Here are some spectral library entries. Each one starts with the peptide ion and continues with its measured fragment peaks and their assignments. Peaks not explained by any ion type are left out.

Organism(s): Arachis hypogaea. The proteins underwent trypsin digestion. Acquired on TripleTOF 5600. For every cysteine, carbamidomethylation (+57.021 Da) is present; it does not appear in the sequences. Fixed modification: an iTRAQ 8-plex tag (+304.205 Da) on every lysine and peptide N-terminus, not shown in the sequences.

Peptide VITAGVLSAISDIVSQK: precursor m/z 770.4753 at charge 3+
(272.163, 17) <internal LSA>,(376.280, 11) <a_1>,(404.276, 69) <b_1>,(451.317, 78) <y_1>,(517.369, 45) <b_2>,
(562.346, 20) <y_2-NH3>,(579.367, 10) <y_2>,(618.408, 22) <b_3>,(666.417, 65) <y_3>,(671.432, 19) <b_4-H2O>,
(676.382, 9) <y_10^2>,(689.461, 34) <b_4>,(746.471, 100) <b_5>,(747.461, 26) <y_4-H2O>,(765.484, 35) <y_4>,
(845.541, 67) <b_6>,(878.572, 9) <y_5>,(958.629, 22) <b_7>,(993.578, 13) <y_6>,(1027.643, 22) <b_8-H2O>,
(1045.659, 13) <b_8>,(1098.673, 17) <b_9-H2O>,(1116.714, 15) <b_9>,(1229.796, 9) <b_10>,(1351.788, 8) <y_10>
Est. probability: 0.99

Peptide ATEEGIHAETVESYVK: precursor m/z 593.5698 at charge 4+
(330.166, 5) <internal ETV>,(376.243, 23) <b_1>,(451.313, 100) <y_1>,(477.293, 14) <b_2>,(521.772, 28) <b_7^2>,
(550.385, 47) <y_2>,(578.347, 6) <a_3>,(735.386, 10) <b_4>,(764.408, 6) <a_5>,(774.389, 6) <b_5-H2O>,
(792.403, 53) <b_5>,(905.494, 57) <b_6>,(1042.555, 9) <b_7>,(1113.588, 23) <b_8>,(1242.649, 25) <b_9>,
(1325.658, 27) <b_10-H2O>,(1343.666, 31) <b_10>,(1424.743, 14) <b_11-H2O>,(1571.793, 7) <b_12>,(1640.804, 16) <b_13-H2O>
Est. probability: 0.99

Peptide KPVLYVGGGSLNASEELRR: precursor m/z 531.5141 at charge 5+
(158.089, 11) <y_1-NH3>,(175.115, 27) <y_1>,(444.308, 7) <y_3>,(573.332, 7) <y_4>,(587.812, 7) <y_10^2>,
(616.314, 10) <y_11^2>,(737.501, 100) <b_1>,(772.391, 7) <y_6-NH3>,(834.558, 20) <b_2>,(860.468, 9) <y_7>,
(933.626, 59) <b_3>,(957.480, 9) <y_8-NH3>,(974.490, 10) <y_8>,(1046.711, 52) <b_4>,(1288.674, 22) <y_12>,
(1327.657, 12) <y_13-H2O>,(1345.702, 73) <y_13>
Est. probability: 0.99